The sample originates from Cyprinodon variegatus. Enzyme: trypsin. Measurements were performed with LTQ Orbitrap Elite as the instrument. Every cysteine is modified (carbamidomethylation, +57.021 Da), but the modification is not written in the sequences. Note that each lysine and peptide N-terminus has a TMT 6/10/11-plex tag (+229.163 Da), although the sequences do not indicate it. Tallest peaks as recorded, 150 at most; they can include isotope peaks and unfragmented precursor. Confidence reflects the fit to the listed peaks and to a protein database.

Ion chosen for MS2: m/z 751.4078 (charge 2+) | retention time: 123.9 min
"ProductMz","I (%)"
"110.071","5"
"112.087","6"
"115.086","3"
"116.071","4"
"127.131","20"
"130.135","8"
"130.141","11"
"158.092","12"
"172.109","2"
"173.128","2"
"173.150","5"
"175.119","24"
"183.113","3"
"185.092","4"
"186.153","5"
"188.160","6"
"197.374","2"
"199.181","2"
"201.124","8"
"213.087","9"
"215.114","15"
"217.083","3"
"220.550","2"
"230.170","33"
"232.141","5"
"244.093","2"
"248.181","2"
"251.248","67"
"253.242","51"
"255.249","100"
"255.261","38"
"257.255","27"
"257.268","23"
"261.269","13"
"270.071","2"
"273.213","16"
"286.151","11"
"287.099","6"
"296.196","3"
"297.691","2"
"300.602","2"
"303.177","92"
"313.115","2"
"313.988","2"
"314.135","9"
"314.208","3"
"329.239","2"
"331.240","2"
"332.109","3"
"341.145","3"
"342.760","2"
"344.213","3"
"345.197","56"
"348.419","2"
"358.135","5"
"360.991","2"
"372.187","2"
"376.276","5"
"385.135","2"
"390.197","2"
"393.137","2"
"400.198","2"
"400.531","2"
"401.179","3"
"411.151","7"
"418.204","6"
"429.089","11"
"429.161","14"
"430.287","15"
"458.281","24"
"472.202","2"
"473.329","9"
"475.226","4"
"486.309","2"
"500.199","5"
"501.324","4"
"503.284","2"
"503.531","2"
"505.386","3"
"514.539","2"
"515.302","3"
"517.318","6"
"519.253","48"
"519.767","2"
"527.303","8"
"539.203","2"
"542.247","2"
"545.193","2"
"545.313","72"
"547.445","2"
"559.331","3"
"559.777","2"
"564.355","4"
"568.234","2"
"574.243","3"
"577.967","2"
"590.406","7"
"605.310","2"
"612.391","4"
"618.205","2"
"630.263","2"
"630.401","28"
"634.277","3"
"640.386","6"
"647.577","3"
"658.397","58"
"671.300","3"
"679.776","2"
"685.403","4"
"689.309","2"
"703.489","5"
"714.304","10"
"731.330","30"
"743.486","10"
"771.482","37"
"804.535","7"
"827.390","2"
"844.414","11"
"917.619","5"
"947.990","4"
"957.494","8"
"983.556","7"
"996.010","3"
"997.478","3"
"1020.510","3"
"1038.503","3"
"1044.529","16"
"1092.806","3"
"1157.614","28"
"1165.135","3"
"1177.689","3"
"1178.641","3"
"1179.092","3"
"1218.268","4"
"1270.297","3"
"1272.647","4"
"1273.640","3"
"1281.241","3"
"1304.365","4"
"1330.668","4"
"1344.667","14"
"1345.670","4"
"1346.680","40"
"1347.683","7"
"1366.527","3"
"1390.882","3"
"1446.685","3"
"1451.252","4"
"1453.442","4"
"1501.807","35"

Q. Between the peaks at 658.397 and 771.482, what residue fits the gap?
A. A residue mass of 113.084, that of leucine or isoleucine (L/I), matches the observed gap of 113.085.

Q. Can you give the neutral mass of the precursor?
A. 1500.801 Da, calculated as (m/z − 1.00728) × 2.

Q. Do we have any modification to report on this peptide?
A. None to report.

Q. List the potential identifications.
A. DLSLLPDTDAGR
Est. probability: 99%

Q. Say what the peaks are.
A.
- Imm-R-17, 112.087
- reporter, 127.131
- reporter, 130.135
- reporter, 130.141
- y1-17, 158.092
- LS-28 internal, 173.128
- y1, 175.119
- LS-18 internal, 183.113
- PD-28 internal, 185.092
- LS internal, 201.124
- PD internal, 213.087
- y2-17, 215.114
- DT internal, 217.083
- intact tag, 230.170
- y2, 232.141
- DAG internal, 244.093
- y3-17, 286.151
- LSL-18 internal, 296.196
- y3, 303.177
- PDT internal, 314.135
- LSL internal, 314.208
- DTD internal, 332.109
- b1, 345.197
- y4-18, 400.198
- y4-17, 401.179
- y4, 418.204
- PDTD internal, 429.161
- a2, 430.287
- b2, 458.281
- PDTDA internal, 500.199
- a3, 517.318
- y5, 519.253
- b3-18, 527.303
- b3, 545.313
- a4, 630.401
- y6, 634.277
- b4-18, 640.386
- b4, 658.397
- y7-17, 714.304
- y7, 731.330
- a5, 743.486
- b5, 771.482
- y8-17, 827.390
- y8, 844.414
- y9, 957.494
- b7, 983.556
- y10, 1044.529
- y11, 1157.614
- p, 1501.807